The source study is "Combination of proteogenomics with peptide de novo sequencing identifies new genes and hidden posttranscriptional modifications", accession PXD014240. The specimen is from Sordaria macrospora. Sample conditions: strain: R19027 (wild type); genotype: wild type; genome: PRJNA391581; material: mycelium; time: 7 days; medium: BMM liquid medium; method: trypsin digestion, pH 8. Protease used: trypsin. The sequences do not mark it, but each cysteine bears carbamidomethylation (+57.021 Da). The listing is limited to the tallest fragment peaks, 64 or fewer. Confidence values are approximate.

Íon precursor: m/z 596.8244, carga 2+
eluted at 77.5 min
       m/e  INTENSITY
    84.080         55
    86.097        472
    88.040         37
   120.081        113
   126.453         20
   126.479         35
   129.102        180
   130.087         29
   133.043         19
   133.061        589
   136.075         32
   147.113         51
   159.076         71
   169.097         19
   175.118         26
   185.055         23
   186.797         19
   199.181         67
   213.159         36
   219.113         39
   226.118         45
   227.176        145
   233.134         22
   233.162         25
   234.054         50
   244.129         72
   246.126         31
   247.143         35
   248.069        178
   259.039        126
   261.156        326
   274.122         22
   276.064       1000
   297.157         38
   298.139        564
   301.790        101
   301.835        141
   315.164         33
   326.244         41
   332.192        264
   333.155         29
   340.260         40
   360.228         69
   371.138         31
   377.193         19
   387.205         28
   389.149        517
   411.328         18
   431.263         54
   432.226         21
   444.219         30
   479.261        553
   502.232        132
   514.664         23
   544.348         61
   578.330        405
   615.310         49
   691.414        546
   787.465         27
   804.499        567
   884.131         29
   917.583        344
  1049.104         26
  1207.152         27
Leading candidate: DCLLLVFANK (prob. 99%)
Chemical formula: C54H89N13O15S | Calculated mass: 1191.6322 Da | Precursor error: +1.7 ppm | Explained intensity: 75% | Backbone bonds with an ion: 8 of 9 | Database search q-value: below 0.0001 | Source protein: ADP-ribosylation factor 6 (SMACR_06922, A0A8S8ZYF3) | Residues: 119-128 | Taxon: Sordaria macrospora | Precursor neutral mass: 1191.634 Da | Stretches of unproven order: D1-C2
Identified fragments: y(1) = 147.113; y(2) = 261.156; y(3) = 332.192; y(4) = 479.261; y(5) = 578.330; y(6) = 691.414; y(7) = 804.499; y(8) = 917.583; b(2) = 276.064; b(3) = 389.149; b(4) = 502.232; y(1)-H2O = 129.102; y(1)-NH3 = 130.087; y(2)-NH3 = 244.129; y(3)-NH3 = 315.164; y(7)-NH3 = 787.465; b(3)-H2O = 371.138; a(1) = 88.040; a(2) = 248.069; int LL-CO = 199.181; int LV = 213.159; int FA = 219.113; int LL = 227.176; int CL-CO = 246.126; int VF = 247.143; int CL = 274.122; int LLV = 326.244; int FAN = 333.155; int LLL = 340.260; int LVF = 360.228; int CLL = 387.205; int LVFA = 431.263; int VFAN = 432.226; K-NH3 immonium = 84.080; L/I immonium = 86.097; F immonium = 120.081; C(cam) immonium = 133.043